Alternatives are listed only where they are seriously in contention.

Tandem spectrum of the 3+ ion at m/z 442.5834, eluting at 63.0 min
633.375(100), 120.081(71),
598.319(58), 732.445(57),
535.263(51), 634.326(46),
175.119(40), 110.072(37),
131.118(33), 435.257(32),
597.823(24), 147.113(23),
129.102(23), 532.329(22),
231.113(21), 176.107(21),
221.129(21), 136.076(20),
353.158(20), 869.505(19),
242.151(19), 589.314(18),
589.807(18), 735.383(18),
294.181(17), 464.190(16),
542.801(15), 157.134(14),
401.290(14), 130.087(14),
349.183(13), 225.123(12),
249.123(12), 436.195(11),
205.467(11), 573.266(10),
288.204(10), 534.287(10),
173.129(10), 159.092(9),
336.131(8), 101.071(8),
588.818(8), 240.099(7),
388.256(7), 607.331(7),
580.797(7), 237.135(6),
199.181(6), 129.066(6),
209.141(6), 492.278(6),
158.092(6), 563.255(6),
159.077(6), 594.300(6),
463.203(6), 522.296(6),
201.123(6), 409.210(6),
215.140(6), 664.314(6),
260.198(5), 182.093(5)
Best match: LQTNHVTMLLR, probability 99%
Formula: C57H100N18O16S | Calculated monoisotopic mass: 1324.7285 Da | Bonds covered: 9 of 10 | From protein: Ribosome quality control complex subunit NEMF (NEMF, O60524) | Species: Homo sapiens | Precursor neutral mass: 1324.728 Da
Explained peaks: 101.071 is immonium Q, 110.072 is immonium H, 158.092 is y1-NH3, 173.129 is int. VT-CO, 175.119 is y1, 201.123 is int. VT, 209.141 is int. HV-CO, 225.123 is b2-NH3, 237.135 is int. HV, 242.151 is b2, 288.204 is y2, 353.158 is int. TNH, 401.290 is y3, 435.257 is y7 2+, 492.278 is y8 2+, 532.329 is y4, 534.287 is y9-NH3 2+, 542.801 is y9 2+, 594.300 is b5, 597.823 is y10-H2O 2+, 598.319 is y10-NH3 2+, 633.375 is y5, 732.445 is y6, 869.505 is y7

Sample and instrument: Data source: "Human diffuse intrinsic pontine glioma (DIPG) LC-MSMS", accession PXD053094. Sample species: Homo sapiens. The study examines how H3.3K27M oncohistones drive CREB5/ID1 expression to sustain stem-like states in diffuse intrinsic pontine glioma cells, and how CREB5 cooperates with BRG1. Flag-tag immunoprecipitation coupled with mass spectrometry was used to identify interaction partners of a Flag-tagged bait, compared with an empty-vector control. The sample: material: anti-Flag immunoprecipitate from whole-cell lysate; extract: Flag affinity pull-down, SDS-PAGE gel bands. Digested with trypsin. Acquisition: HCD on Q Exactive HF.